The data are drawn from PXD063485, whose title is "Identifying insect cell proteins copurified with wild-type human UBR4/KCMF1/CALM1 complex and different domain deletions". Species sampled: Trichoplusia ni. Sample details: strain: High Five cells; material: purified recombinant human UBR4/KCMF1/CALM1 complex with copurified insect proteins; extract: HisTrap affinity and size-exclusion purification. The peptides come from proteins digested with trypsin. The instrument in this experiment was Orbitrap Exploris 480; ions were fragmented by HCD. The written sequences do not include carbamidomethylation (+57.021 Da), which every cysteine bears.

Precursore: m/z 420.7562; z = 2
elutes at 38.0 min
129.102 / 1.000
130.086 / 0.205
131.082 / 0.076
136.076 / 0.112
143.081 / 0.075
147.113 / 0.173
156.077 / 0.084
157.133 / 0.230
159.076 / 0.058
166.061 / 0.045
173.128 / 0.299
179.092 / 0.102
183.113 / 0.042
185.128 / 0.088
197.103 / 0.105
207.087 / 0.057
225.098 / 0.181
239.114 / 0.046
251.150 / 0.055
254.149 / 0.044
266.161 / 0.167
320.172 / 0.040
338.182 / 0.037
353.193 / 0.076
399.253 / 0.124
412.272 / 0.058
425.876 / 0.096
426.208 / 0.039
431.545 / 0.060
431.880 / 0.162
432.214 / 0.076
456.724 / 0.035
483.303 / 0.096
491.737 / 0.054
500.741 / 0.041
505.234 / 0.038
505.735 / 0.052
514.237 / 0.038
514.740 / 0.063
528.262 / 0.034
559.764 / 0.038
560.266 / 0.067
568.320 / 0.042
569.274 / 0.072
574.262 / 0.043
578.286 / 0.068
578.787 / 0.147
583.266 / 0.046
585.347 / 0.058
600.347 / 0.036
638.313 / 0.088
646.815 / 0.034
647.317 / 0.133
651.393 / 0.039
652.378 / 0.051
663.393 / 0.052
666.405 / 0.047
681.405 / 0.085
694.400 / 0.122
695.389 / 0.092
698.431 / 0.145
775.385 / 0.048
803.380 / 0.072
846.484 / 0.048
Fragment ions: y1 +K (147.113) | y5 (585.347) | y6 +L (698.431) | b1 +[+43.0058]-V (143.081) | b4 +LRA (483.303) | b6 +PN (694.400) | y1-H2O (129.102) | y1-NH3 (130.086) | y5-NH3 (568.320) | y6-NH3 (681.405) | a6 (666.405)
Rank 1: [+43.0058]-VLRAPNK
Confidence: 0.75